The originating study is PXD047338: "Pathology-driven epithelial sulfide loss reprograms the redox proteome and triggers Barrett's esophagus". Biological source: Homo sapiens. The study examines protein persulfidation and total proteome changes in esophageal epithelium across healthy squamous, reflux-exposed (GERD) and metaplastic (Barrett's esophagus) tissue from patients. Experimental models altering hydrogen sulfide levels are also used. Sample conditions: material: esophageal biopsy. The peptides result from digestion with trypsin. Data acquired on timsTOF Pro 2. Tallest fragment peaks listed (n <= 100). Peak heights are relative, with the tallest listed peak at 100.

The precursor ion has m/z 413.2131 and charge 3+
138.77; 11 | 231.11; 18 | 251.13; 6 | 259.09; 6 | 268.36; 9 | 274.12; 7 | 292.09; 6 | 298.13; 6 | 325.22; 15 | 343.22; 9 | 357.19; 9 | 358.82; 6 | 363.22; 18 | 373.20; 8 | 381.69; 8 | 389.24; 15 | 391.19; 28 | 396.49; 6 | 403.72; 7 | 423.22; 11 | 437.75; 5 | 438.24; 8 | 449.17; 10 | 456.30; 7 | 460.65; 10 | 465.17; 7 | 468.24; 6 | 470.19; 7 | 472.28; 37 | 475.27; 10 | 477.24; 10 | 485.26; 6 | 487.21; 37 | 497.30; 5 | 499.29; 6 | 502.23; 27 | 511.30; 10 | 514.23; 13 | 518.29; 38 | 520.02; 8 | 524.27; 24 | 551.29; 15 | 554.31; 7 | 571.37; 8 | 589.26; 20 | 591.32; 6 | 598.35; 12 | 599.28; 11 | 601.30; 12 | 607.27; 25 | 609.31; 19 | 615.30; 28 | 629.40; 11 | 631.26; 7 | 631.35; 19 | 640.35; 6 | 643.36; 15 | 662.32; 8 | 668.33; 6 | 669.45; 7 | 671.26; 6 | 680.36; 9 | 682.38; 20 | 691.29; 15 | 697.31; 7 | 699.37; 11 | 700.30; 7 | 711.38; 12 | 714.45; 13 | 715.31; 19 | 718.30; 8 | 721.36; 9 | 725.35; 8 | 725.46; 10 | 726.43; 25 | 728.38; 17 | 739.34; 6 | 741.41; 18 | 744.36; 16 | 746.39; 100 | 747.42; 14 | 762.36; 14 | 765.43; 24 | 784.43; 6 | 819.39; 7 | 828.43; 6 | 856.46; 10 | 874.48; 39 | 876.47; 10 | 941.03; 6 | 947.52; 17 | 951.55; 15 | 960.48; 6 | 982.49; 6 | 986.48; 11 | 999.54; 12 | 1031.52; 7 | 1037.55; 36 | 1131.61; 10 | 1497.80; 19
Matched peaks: 389.24 = y3, 518.29 = y4, 631.35 = y5, 746.39 = y6, 874.48 = y7, 437.75 = y7²⁺, 607.27 = b5, 251.13 = y4-NH3²⁺, 728.38 = y6-H2O, 856.46 = y7-H2O, 589.26 = b5-H2O, 485.26 = internal IEEI
Putative IDs:
  SEFKDIEEIK 0.99
Modified residues: none
Molecular formula: C55H88N12O20
Explained intensity: 22%
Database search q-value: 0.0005
From protein: Gap junction beta-2 protein (GJB2, P29033)
Position in protein: 113-122
Taxon: Homo sapiens
Measured neutral mass: 1236.617 Da
Order not fixed by the main ion series: S1-F3, E8-K10